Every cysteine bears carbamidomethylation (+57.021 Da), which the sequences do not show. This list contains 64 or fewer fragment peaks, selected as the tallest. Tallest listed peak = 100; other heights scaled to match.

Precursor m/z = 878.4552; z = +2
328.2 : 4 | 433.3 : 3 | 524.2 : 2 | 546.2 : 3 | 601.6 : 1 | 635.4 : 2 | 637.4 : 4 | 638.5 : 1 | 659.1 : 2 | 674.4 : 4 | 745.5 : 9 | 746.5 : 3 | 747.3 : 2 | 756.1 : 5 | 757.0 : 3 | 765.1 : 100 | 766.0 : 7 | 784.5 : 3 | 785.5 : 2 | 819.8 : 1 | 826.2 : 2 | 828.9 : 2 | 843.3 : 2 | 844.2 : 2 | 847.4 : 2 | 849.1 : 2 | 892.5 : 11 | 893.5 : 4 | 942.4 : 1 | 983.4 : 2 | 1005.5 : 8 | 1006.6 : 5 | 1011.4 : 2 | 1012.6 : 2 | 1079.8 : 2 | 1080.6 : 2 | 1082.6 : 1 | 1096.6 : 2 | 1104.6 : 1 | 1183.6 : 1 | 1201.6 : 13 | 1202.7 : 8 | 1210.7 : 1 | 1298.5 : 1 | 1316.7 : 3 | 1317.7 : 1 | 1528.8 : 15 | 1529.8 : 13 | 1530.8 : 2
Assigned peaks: y4 (433.3) | y5 +L (546.2) | y6 +Q (674.4) | y7 +A (745.5) | y8 +F (892.5) | y9 +L (1005.5) | y11 +PV (1201.6) | y12 +D (1316.7) | y14 +PD (1528.8) | y14 2+ (765.1) | b9 (1011.4) | y3-H2O (328.2) | y14-H2O 2+ (756.1) | y7 isotope (746.5) | y8 isotope (893.5) | y9 isotope (1006.6) | y11 isotope (1202.7) | y12 isotope (1317.7) | y14 isotope (1529.8)
Sequence: VQPDDPVLFAQLSNGR [99%]
PTMs: none
Calculated monoisotopic mass: 1754.8951 Da
Explained intensity: 78%
Bond coverage: 9 of 15
Precursor neutral mass: 1754.896 Da

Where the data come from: Source species: Drosophila melanogaster. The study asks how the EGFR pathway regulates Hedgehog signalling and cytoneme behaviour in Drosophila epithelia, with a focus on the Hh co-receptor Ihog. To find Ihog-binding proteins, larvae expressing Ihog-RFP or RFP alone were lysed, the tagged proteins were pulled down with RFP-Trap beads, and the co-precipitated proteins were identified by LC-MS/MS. Experimental condition: material: whole larvae; genotype: act-Gal4, Gal80ts > UAS-Ihog-RFP; treatment: RFP-Trap pull-down of Ihog-RFP; time: 18 h transgene expression; extract: RFP-Trap immunoprecipitate. Digest: trypsin. Fragment spectra were generated by CID and measured on LTQ Orbitrap Velos. Low-resolution MS/MS; allow 0.5 m/z on fragment masses.